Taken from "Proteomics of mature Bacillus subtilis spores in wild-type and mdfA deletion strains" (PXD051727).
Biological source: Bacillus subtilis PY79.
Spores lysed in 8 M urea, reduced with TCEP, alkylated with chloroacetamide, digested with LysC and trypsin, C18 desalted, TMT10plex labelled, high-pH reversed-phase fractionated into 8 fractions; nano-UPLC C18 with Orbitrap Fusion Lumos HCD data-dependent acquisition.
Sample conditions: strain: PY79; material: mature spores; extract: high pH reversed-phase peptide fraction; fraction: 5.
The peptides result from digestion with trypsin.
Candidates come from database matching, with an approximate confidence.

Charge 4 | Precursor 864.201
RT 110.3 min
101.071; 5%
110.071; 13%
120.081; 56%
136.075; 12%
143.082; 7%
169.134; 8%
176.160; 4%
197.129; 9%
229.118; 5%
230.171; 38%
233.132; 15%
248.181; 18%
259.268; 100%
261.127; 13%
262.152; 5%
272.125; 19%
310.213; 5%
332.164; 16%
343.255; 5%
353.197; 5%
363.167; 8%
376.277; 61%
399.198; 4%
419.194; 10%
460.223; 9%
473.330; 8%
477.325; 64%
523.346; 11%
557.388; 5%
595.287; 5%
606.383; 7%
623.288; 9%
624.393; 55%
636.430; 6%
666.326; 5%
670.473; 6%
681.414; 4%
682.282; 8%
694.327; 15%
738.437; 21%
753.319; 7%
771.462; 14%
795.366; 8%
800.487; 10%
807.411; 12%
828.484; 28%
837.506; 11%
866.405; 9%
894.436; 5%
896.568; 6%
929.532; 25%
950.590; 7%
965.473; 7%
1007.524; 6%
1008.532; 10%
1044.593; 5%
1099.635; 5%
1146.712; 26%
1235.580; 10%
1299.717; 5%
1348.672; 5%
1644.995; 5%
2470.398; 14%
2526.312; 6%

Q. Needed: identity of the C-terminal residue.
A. Residue: lysine (K).

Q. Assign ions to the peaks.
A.
y1 +K[TMT6plex]: 376.277
y2 +T: 477.325
y3 +F: 624.393
y4 +F: 771.462
y5 +G: 828.484
y6 +T: 929.532
y8 +AV: 1099.635
y10 +AE: 1299.717
b2 +M[Oxidation]I: 261.127
b3 +A: 332.164
b4 +Q: 460.223
b5 +Y: 623.288
b6 +A: 694.327
b7 +I: 807.411
b12: 1235.580
b13 +L: 1348.672
y3-H2O: 606.383
b2-CH4SO: 197.129
a2: 233.132
a6: 666.326
internal-AA: 143.082
internal-AAE: 272.125
internal-AQY: 363.167
imm(Q): 101.071
imm(H): 110.071
imm(F): 120.081
imm(Y): 136.075
intact tag: 230.171

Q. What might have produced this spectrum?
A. M[Oxidation]IAQYAIGGQEGLLVLGTDHAAEAVTGFFTK[TMT6plex] (prob. 0.99)